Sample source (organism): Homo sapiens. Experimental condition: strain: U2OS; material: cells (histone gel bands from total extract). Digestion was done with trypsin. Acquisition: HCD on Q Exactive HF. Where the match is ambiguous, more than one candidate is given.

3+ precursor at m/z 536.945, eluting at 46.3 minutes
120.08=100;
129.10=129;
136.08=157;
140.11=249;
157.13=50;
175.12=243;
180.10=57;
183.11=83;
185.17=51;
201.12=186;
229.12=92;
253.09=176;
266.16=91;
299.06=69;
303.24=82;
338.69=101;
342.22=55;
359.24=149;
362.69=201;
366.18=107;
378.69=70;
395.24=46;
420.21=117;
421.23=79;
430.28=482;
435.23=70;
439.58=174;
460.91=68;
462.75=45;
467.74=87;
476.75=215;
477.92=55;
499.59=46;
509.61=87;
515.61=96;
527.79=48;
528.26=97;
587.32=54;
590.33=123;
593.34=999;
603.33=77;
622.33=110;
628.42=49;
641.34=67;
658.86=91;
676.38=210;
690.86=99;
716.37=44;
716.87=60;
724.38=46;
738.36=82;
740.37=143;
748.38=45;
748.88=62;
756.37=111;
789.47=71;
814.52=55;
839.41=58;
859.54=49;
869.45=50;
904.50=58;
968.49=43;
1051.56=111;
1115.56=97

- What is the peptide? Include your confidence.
  * LDHKFDLM[Oxidation]YAK[Propionyl]R - 0.90

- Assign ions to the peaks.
  120.08 = imm(F), 136.08 = imm(Y), 175.12 = y1, 201.12 = a2, 229.12 = b2, 253.09 = internal DH, 266.16 = internal HK, 342.22 = y2-NH3, 359.24 = y2, 366.18 = b3, 378.69 = b6++, 430.28 = y3, 435.23 = b7++, 460.91 = y10+++, 515.61 = precursor-CH4SO+++, 528.26 = internal DHKF, 590.33 = y9-CH4SO++, 593.34 = y4, 622.33 = y9++, 641.34 = b5, 658.86 = y10-CH4SO++, 676.38 = y5-CH4SO, 690.86 = y10++, 716.37 = y11-CH4SO++, 716.87 = y11-CH4SO++ isotope, 738.36 = b6-H2O, 740.37 = y5, 748.38 = y11++, 756.37 = b6, 789.47 = y6-CH4SO, 869.45 = b7, 968.49 = y7, 1051.56 = y8-CH4SO, 1115.56 = y8